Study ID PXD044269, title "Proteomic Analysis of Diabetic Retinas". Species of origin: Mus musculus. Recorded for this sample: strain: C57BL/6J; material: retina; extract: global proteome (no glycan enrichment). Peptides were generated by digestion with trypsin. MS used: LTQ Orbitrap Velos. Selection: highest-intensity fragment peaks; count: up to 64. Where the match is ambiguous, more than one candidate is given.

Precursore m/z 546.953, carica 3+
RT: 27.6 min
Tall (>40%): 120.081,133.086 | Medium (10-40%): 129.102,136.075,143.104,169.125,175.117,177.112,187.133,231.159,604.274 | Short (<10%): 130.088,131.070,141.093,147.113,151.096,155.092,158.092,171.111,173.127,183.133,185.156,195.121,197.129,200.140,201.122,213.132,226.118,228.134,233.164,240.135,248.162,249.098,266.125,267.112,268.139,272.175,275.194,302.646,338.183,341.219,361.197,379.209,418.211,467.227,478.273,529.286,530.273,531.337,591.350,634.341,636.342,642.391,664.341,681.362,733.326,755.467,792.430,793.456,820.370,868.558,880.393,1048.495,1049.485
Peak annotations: {"120.081": "Imm-F", "175.117": "y1", "604.274": "y4", "136.075": "Imm-Y", "338.183": "y2", "478.273": "b4", "266.125": "b2", "1048.495": "y8", "591.350": "b5", "249.098": "b2-NH3", "341.219": "QLV internal", "467.227": "y3", "880.393": "y6", "158.092": "y1-NH3", "733.326": "y5", "379.209": "b3", "302.646": "y4^2", "361.197": "b3-H2O"}
First choice: HQLVLPAFEHEYR, very high
PTMs: none
Formula: C76H111N21O20
Explained intensity: 28%
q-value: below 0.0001
Species: Mus musculus
Residues the ladder does not order: H1-Q2, P6-A7